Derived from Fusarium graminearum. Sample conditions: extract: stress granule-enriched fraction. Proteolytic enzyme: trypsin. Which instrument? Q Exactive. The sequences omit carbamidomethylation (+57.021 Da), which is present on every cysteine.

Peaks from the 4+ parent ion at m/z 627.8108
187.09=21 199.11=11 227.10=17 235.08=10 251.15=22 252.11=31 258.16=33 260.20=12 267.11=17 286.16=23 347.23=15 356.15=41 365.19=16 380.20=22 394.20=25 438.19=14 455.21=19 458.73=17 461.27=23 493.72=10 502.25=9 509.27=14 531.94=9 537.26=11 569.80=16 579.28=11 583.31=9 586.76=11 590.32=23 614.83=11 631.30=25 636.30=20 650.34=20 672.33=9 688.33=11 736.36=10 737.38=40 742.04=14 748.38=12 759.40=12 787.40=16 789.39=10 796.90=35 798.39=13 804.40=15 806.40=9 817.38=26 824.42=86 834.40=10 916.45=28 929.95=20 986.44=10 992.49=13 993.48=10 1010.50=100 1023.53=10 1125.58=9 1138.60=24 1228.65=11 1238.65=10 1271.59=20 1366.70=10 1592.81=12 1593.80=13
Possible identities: {"VWNHLHEPEEVKWSFENSLK": 0.99}
Explained intensity: 78%
Backbone bonds with an ion: 16 of 19
Identified fragments: 260.20 [y(2)], 347.23 [y(3)], 461.27 [y(4)], 590.32 [y(5)], 737.38 [y(6)], 824.42 [y(7)], 1010.50 [y(8)], 1138.60 [y(9)], 569.80 [y(9)++], 380.20 [y(9)+++], 1366.70 [y(11)], 748.38 [y(12)++], 1592.81 [y(13)], 796.90 [y(13)++], 929.95 [y(15)++], 286.16 [b(2)], 537.26 [b(4)], 650.34 [b(5)], 787.40 [b(6)], 394.20 [b(6)++], 916.45 [b(7)], 458.73 [b(7)++], 1271.59 [b(10)], 636.30 [b(10)++], 806.40 [y(7)-H2O], 992.49 [y(8)-H2O], 993.48 [y(8)-NH3], 834.40 [b(13)-NH3++], 258.16 [a(2)], 509.27 [a(4)], 759.40 [a(6)], 199.11 [int EP-CO], 227.10 [int EP], 251.15 [int HL], 252.11 [int NH], 267.11 [int HE], 356.15 [int EPE], 365.19 [int NHL], 438.19 [int WNH], 455.21 [int PEEV], 502.25 [int NHLH], 583.31 [int PEEVK], 1593.80 [y(13) isotope]